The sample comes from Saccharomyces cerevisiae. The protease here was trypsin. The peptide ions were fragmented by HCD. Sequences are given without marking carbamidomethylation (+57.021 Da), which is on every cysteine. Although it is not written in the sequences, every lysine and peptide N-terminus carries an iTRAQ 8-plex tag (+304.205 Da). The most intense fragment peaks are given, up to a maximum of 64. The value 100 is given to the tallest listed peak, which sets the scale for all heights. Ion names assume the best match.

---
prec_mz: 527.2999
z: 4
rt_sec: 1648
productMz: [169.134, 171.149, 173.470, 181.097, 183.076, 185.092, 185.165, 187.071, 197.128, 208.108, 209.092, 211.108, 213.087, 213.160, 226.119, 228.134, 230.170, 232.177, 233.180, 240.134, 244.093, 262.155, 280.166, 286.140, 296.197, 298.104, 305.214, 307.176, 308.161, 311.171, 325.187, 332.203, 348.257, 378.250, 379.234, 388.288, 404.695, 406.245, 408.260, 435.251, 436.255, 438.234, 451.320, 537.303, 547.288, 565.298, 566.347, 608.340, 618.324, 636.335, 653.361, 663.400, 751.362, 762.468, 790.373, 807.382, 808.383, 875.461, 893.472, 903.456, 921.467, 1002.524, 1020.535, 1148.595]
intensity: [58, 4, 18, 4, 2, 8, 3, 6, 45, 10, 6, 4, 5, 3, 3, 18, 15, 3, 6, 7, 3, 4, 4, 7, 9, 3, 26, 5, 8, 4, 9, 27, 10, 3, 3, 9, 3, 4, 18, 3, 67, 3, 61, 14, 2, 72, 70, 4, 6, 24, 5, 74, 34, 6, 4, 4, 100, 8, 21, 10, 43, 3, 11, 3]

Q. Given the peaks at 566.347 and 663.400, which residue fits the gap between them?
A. The residue matching the gap of 97.053 is proline (P), residue mass 97.053.

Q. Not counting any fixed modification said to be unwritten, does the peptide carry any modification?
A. No, there is none to report.

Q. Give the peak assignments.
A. 451.320 y1 +K; 566.347 y2 +D; 663.400 y3 +P; 332.203 y3(2+); 762.468 y4 +V; 436.255 b1 +M; 565.298 b2 +E; 636.335 b3 +A; 751.362 b4 +D; 808.383 b5 +G; 921.467 b6 +L; 1020.535 b7 +V; 1148.595 b8 +Q; 547.288 b2-H2O; 618.324 b3-H2O; 790.373 b5-H2O; 903.456 b6-H2O; 1002.524 b7-H2O; 408.260 a1; 537.303 a2; 608.340 a3; 893.472 a6; 169.134 int(PV-CO); 185.092 int(PD-CO); 185.165 int(LV-CO); 187.071 int(AD); 197.128 int(PV); 213.087 int(PD); 213.160 int(LV); 226.119 int(QP); 228.134 int(VQ); 244.093 int(ADG); 286.140 int(DGL); 296.197 int(PVV); 325.187 int(VQP); 305.214 tag ion

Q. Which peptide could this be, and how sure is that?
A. {"MEADGLVQPVVPDK": "high"}

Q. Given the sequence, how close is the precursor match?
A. Taking 527.2986 as the calculated m/z, the error equals +2.5 ppm.

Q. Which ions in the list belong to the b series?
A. b1, b2, b3, b4, b5, b6, b7 and b8.